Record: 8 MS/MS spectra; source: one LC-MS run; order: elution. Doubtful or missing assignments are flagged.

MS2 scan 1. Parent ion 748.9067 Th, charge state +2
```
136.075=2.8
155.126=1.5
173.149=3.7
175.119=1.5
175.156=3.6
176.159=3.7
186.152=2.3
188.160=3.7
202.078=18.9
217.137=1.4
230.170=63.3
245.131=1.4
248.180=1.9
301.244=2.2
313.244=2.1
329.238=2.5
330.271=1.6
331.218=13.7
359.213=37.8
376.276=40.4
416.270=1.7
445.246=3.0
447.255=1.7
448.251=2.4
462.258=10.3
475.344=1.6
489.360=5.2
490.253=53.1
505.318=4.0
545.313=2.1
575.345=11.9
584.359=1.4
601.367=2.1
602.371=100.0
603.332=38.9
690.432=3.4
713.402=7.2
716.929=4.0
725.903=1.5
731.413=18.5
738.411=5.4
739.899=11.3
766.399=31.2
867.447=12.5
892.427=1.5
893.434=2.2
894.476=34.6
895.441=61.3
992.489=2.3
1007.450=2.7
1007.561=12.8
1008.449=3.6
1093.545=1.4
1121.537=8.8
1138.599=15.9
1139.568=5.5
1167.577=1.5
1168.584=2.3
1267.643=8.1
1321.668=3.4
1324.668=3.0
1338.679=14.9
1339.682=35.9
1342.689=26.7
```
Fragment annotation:
m/z 230.170: tag ion
m/z 376.276: y1
m/z 739.899: p-NH3²⁺
m/z 489.360: y2
m/z 1008.449: b7 isotope
m/z 1007.450: b7
m/z 329.238: b1
m/z 1168.584: y8 isotope
m/z 301.244: a1
m/z 893.434: b6 isotope
m/z 545.313: b3
m/z 416.270: b2
m/z 1167.577: y8
m/z 892.427: b6
Rank 1: [+229.1629]-VSEMTDDIK[+229.1629] with an M+1 precursor (0.50)

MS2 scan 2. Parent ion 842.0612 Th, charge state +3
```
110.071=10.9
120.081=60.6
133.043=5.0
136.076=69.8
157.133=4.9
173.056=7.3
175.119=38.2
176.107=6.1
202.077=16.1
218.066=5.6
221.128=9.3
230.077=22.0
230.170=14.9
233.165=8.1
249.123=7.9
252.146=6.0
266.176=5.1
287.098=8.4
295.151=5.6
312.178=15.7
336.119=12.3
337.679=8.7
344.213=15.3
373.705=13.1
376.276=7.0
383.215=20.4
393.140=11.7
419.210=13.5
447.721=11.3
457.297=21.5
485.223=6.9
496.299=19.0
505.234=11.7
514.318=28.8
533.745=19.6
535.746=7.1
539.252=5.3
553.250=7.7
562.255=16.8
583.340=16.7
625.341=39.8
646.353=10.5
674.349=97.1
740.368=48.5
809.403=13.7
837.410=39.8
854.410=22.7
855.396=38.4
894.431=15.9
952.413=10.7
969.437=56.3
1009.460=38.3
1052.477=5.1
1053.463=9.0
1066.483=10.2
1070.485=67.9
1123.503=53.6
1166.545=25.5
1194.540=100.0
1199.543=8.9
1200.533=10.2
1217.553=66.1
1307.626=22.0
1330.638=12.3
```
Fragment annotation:
m/z 1194.540: b10
m/z 674.349: b4
m/z 136.076: imm Y
m/z 1070.485: y9
m/z 1217.553: y10
m/z 120.081: imm F
m/z 969.437: y8
m/z 1123.503: b9
m/z 740.368: y6
m/z 625.341: y5
m/z 837.410: b5
m/z 855.396: y7
m/z 1009.460: b7
m/z 175.119: y1
m/z 514.318: b3
m/z 1166.545: a10
m/z 1307.626: b11
m/z 230.077: internal NN[+0.9840]
m/z 457.297: b2
m/z 383.215: y3
m/z 496.299: y4
m/z 894.431: b6
m/z 312.178: y2
m/z 344.213: b1
m/z 230.170: tag ion
m/z 336.119: internal YGD
m/z 1330.638: y11
m/z 393.140: internal YGDG
m/z 110.071: imm H
m/z 952.413: y8-NH3
m/z 646.353: a4
m/z 1066.483: b8
m/z 1200.533: y10-NH3
m/z 221.128: internal FT-CO
m/z 1053.463: y9-NH3
m/z 1199.543: y10-H2O
m/z 287.098: internal GDGG
m/z 249.123: internal FT
m/z 173.056: internal GD
m/z 535.746: y9²⁺
m/z 485.223: y8²⁺
m/z 295.151: y2-NH3
m/z 1052.477: y9-H2O
m/z 133.043: imm C(cam)
Rank 1: [+229.1629]-NLGC[+57.0215]YGDGGAIFTNN[+0.9840]DELAHR (0.85) / [+229.1629]-NLGC[+57.0215]YGDGGAIFTN[+0.9840]NDELAHR (0.15)
The site of the modification is ambiguous.
Precursor mass error: -1.3 ppm; Order not shown by the fragments: none

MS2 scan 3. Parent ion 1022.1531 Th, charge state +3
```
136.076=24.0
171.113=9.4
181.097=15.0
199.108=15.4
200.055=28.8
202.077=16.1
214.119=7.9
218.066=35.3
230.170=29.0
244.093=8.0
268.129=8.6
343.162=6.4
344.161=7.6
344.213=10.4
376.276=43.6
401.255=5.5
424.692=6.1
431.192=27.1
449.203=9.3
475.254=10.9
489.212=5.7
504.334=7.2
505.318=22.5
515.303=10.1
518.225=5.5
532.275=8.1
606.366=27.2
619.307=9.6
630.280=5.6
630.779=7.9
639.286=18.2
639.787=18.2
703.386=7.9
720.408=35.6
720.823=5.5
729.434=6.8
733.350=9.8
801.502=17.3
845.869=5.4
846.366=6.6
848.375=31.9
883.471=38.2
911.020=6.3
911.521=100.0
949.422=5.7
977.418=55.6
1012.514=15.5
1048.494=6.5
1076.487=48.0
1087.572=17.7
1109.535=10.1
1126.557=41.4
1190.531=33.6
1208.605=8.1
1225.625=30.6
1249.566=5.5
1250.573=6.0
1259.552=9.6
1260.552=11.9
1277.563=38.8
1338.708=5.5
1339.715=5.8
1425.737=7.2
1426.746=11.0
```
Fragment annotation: none made
Rank 1: unknown

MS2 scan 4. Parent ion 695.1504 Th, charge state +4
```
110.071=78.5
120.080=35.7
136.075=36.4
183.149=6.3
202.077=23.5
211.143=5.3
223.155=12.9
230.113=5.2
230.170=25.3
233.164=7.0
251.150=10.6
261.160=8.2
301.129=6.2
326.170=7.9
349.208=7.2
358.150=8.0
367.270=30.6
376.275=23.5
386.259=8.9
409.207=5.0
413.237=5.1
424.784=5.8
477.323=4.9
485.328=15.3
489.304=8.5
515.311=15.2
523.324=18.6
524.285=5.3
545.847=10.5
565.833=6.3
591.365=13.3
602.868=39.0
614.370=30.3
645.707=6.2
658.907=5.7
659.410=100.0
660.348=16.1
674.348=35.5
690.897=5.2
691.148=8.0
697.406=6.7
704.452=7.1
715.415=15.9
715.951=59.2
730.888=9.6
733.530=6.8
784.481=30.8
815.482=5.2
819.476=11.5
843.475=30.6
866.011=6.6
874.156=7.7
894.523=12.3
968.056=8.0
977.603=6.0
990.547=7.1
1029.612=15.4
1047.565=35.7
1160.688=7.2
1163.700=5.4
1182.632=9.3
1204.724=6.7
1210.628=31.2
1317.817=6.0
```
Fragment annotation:
m/z 659.410: y7²⁺
m/z 110.071: imm H
m/z 715.951: y8²⁺
m/z 602.868: y6²⁺
m/z 136.075: imm Y
m/z 120.080: imm F
m/z 1047.565: b8
m/z 674.348: b10²⁺
m/z 1210.628: b9
m/z 784.481: y9²⁺
m/z 367.270: y2²⁺
m/z 843.475: b6
m/z 614.370: b4
m/z 230.170: tag ion
m/z 376.275: y1
m/z 523.324: y9³⁺
m/z 715.415: b5
m/z 485.328: b3
m/z 223.155: internal HI-CO
m/z 894.523: y11²⁺
m/z 251.150: internal HI
m/z 545.847: y5²⁺
m/z 730.888: b11²⁺
m/z 1182.632: a9
m/z 386.259: b2
m/z 489.304: y4²⁺
m/z 358.150: internal GYH
m/z 691.148: p-NH3⁴⁺ isotope
m/z 968.056: y12²⁺
m/z 990.547: b7
m/z 733.530: y2
m/z 697.406: b5-H2O
m/z 1204.724: y6
m/z 866.011: y10²⁺
m/z 301.129: internal YH
m/z 645.707: y12³⁺
m/z 1317.817: y7
m/z 977.603: y4
m/z 424.784: y3²⁺
m/z 690.897: p-NH3⁴⁺
m/z 230.113: internal TQ
m/z 815.482: a6
Rank 1: [+229.1629]-GVVETQFGYHIINIEDK[+229.1629]K[+229.1629] (0.99)
Precursor mass error: -0.3 ppm; Order not shown by the fragments: G1-V2

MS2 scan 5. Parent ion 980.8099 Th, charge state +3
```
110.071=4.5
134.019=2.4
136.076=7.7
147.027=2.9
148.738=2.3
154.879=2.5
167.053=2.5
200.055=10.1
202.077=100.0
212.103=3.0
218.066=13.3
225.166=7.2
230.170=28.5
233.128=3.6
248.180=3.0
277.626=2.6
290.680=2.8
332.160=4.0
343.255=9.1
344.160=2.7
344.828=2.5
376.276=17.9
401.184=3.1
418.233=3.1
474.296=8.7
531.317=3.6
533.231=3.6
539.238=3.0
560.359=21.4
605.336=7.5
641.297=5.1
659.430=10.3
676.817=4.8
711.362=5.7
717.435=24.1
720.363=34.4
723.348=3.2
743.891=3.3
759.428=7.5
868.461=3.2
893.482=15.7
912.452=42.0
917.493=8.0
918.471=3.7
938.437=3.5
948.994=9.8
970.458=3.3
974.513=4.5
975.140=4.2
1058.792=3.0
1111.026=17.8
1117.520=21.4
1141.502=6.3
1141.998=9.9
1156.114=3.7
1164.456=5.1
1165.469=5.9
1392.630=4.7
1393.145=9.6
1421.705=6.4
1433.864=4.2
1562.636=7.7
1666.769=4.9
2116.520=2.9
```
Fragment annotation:
m/z 912.452: y16²⁺
m/z 720.363: b4
m/z 230.170: tag ion
m/z 560.359: y3
m/z 1117.520: b8
m/z 376.276: y1
m/z 1111.026: y20²⁺
m/z 659.430: y4
m/z 343.255: b1
m/z 474.296: b2
m/z 136.076: imm Y
m/z 605.336: b3
m/z 1421.705: y12
m/z 711.362: y12²⁺
m/z 975.140: p-NH3³⁺
m/z 332.160: internal PYA
Rank 1: [+229.1629]-LMMDPNADPYAAPAEGAEADVPSK[+229.1629] with a sodium ion in place of a proton (+21.982 Da) (unlocalised) (0.40)

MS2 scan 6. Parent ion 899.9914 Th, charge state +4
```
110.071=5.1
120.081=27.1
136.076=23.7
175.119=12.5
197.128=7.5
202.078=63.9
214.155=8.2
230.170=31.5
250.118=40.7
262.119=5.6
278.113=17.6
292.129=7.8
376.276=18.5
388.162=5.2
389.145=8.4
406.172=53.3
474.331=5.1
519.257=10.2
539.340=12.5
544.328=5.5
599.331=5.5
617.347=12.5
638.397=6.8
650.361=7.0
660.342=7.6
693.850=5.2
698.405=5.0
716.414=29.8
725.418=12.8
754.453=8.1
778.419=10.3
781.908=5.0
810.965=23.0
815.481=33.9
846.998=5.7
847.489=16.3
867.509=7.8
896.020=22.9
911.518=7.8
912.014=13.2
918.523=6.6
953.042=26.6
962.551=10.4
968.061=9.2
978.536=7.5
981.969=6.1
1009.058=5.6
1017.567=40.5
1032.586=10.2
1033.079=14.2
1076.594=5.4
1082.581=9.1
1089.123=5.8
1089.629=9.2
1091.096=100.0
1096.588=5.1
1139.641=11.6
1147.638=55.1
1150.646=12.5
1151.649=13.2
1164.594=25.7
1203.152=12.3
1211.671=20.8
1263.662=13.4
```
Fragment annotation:
m/z 815.481: b6
m/z 230.170: tag ion
m/z 716.414: b5
m/z 120.081: imm F
m/z 136.076: imm Y
m/z 376.276: y1
m/z 847.489: y11²⁺
m/z 1033.079: y14²⁺ isotope
m/z 1151.649: y8 isotope
m/z 912.014: y12²⁺ isotope
m/z 725.418: y3
m/z 539.340: y2
m/z 617.347: b4
m/z 1150.646: y8
m/z 1139.641: y16²⁺
m/z 962.551: b7
m/z 1032.586: y14²⁺
m/z 968.061: y13²⁺
m/z 1089.629: y15²⁺ isotope
m/z 754.453: y9²⁺
m/z 911.518: y12²⁺
m/z 1089.123: y15²⁺
m/z 599.331: b4-H2O
m/z 544.328: internal GQ[+0.9840]K[+229.1629]
m/z 1076.594: b8
m/z 698.405: b5-H2O
Rank 1: [+229.1629]-NTATVVFNNETIELQGQ[+0.9840]K[+229.1629]PASGIWYK[+229.1629] (0.55) / [+229.1629]-NTATVVFNNETIELQ[+0.9840]GQK[+229.1629]PASGIWYK[+229.1629] (0.40)
The site of the modification is ambiguous.

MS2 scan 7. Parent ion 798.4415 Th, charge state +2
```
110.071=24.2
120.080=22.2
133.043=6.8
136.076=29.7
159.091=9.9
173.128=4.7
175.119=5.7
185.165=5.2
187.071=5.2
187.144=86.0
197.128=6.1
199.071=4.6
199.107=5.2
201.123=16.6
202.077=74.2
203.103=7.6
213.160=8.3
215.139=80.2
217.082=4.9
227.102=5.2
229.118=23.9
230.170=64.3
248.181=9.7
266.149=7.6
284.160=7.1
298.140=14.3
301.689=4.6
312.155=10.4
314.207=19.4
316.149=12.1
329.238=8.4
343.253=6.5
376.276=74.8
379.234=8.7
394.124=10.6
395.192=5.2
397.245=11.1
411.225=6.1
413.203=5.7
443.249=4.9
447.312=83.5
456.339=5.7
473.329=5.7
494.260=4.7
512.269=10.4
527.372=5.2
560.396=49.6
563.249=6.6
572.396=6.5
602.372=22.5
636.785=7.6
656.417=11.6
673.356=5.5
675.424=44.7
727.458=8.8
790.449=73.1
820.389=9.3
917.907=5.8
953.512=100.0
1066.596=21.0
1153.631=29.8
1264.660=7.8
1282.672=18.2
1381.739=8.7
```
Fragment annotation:
m/z 953.512: y6
m/z 187.144: a2
m/z 447.312: y2
m/z 215.139: b2
m/z 376.276: y1
m/z 790.449: y5
m/z 230.170: tag ion
m/z 560.396: y3
m/z 675.424: y4
m/z 1153.631: y8
m/z 136.076: imm Y
m/z 229.118: internal VE
m/z 1066.596: y7
m/z 314.207: b3
m/z 1282.672: y9
m/z 201.123: internal SL
m/z 298.140: internal VES-H2O
m/z 316.149: internal VES
m/z 394.124: internal YDD
m/z 512.269: b5-H2O
m/z 1381.739: y10
m/z 213.160: internal LV
m/z 1264.660: y9-H2O
m/z 197.128: b2-H2O
m/z 185.165: internal LV-CO
m/z 443.249: b4
m/z 217.082: internal ES
m/z 173.128: internal SL-CO
m/z 199.071: internal ES-H2O
Rank 1: TLVESLYDDIAK[+229.1629] (0.99)
Precursor mass error: +1.7 ppm; Protein: TonB-dependent receptor (EU348_16360, A0A411DQR5); Order not shown by the fragments: T1-L2

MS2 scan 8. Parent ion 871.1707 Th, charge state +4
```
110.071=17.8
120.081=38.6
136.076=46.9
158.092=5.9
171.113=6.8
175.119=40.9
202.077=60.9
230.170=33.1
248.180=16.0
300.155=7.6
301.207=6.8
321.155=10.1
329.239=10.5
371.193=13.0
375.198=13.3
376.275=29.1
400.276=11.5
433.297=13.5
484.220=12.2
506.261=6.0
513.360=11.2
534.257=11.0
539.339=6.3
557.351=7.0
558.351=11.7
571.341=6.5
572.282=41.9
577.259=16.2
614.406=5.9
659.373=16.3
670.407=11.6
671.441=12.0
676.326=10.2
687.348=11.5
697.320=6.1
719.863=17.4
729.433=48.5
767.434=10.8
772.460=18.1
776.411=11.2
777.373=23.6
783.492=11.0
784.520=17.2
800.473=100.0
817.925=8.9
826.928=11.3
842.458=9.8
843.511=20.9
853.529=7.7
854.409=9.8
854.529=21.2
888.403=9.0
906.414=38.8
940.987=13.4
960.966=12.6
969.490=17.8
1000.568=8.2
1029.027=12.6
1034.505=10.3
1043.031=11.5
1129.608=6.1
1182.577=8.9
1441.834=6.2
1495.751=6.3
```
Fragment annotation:
m/z 136.076: imm Y
m/z 175.119: y1
m/z 906.414: y8
m/z 120.081: imm F
m/z 230.170: tag ion
m/z 777.373: y7
m/z 772.460: b5
m/z 969.490: b16²⁺
m/z 110.071: imm H
m/z 719.863: b11²⁺
m/z 659.373: b4
m/z 577.259: y5
m/z 940.987: b15²⁺
m/z 375.198: y3
m/z 1043.031: b17²⁺
m/z 826.928: b13²⁺
m/z 776.411: b12²⁺
m/z 676.326: y6
m/z 888.403: y8-H2O
m/z 817.925: b13-H2O²⁺
m/z 1000.568: b7
m/z 1129.608: b8
m/z 158.092: y1-NH3
Rank 1: [+229.1629]-MIANLIDEN[+0.9840]GHITIDGFYDNVETVSDAER (0.95)
Precursor mass error: -0.6 ppm; Protein: Dipeptidase (EU348_02590, A0A411DI90); Order not shown by the fragments: M1-N4, I6-D7, N9-H11, I14-D15, Y18-V21, S25-D26, A27-E28

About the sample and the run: Taxon: Chryseobacterium sp. P567. Sample details: strain: WX1; material: cells; time: 24 h; medium: doxycycline degradation medium. The protease here was trypsin. Spectra were acquired by HCD fragmentation; the instrument was Orbitrap Exploris 480.